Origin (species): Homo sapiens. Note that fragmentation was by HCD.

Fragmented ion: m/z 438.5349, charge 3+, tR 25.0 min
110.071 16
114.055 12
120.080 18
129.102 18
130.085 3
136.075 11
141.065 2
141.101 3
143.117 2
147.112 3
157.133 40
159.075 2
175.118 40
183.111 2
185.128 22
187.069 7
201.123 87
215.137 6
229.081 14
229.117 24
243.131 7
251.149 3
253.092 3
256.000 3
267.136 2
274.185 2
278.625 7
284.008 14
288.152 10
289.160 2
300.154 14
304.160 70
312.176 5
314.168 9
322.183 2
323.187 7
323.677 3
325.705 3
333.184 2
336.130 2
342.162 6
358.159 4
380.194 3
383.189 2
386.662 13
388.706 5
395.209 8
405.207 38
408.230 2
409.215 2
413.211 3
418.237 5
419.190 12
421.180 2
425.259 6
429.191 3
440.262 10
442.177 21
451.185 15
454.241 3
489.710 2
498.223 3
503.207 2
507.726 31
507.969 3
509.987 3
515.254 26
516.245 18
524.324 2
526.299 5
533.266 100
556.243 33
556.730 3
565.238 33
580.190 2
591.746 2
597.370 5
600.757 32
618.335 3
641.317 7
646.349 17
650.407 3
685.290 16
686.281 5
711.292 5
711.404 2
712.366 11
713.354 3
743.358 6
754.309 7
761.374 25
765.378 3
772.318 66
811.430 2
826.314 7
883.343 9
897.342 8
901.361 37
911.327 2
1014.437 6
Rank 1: LADLESEHDER
Est. probability: 99%
Elemental formula: C53H84N16O23
Theoretical neutral mass: 1312.5895 Da
Share of listed intensity explained: 56%
Bond coverage: 10 of 10
From protein: Zinc finger protein 692 (ZNF692, Q9BU19)
Residues: 157-167
Precursor neutral mass: 1312.583 Da
Residues whose order the peaks leave open: none
Fragment ions: [(110.071, "imm(H)"), (157.133, "a2"), (159.075, "AD-CO internal"), (175.118, "y1"), (185.128, "b2"), (187.069, "AD internal"), (201.123, "DL-CO internal"), (215.137, "LE-CO internal"), (229.117, "DL internal"), (243.131, "LE internal"), (253.092, "HD internal"), (278.625, "y4 2+"), (300.154, "b3"), (304.160, "y2"), (358.159, "DLE internal"), (386.662, "y6 2+"), (419.190, "y3"), (442.177, "y7-H2O 2+"), (451.185, "y7 2+"), (507.726, "y8 2+"), (556.243, "y4"), (556.730, "y9-NH3 2+"), (565.238, "y9 2+"), (591.746, "y10-H2O 2+"), (600.757, "y10 2+"), (685.290, "y5"), (754.309, "y6-H2O"), (772.318, "y6"), (883.343, "y7-H2O"), (901.361, "y7"), (1014.437, "y8")]